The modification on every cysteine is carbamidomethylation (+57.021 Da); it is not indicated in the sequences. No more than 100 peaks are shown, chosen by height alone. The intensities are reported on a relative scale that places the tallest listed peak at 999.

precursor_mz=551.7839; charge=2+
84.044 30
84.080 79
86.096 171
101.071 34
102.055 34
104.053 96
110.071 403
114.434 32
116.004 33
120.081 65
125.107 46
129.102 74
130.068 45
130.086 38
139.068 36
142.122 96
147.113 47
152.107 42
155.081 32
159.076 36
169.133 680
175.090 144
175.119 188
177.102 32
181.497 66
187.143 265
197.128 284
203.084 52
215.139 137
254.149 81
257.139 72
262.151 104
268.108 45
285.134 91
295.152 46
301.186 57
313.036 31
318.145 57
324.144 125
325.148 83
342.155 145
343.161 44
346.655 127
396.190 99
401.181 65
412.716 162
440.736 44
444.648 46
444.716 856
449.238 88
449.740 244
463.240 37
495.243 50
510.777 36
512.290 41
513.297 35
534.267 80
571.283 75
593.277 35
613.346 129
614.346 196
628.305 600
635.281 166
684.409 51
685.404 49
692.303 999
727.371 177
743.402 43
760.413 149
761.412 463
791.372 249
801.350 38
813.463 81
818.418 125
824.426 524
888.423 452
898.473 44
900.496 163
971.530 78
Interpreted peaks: y1 = 175.119 | y2 = 262.151 | y5 = 635.281 | y5++ = 318.145 | y6 = 692.303 | y6++ = 346.655 | y7 = 791.372 | y7++ = 396.190 | y8 = 888.423 | y8++ = 444.716 | y9++ = 495.243 | b2 = 215.139 | y5-CH4SO = 571.283 | y6-CH4SO = 628.305 | y7-CH4SO = 727.371 | y8-CH4SO = 824.426 | y8-CH4SO++ = 412.716 | y9-CH4SO++ = 463.240 | b2-H2O = 197.128 | a2 = 187.143 | internal-PVG = 254.149 | E-H2O immonium = 84.044 | L/I immonium = 86.096 | E immonium = 102.055 | M immonium = 104.053
Suggested sequence: LTPVGPM[Oxidation]ESR
Match confidence: high, 99%
Modified residues: oxidation on M7; Elemental formula: C46H79N13O16S; Calculated monoisotopic mass: 1101.5488 Da; Bonds covered: 7 of 9; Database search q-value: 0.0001; Neutral mass: 1101.553 Da; Order not fixed by the main ion series: P6-E8

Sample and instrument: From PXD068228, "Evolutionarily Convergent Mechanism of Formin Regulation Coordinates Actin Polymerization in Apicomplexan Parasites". The sample is from Toxoplasma gondii ME49. Digest: trypsin. Acquired on Orbitrap Eclipse.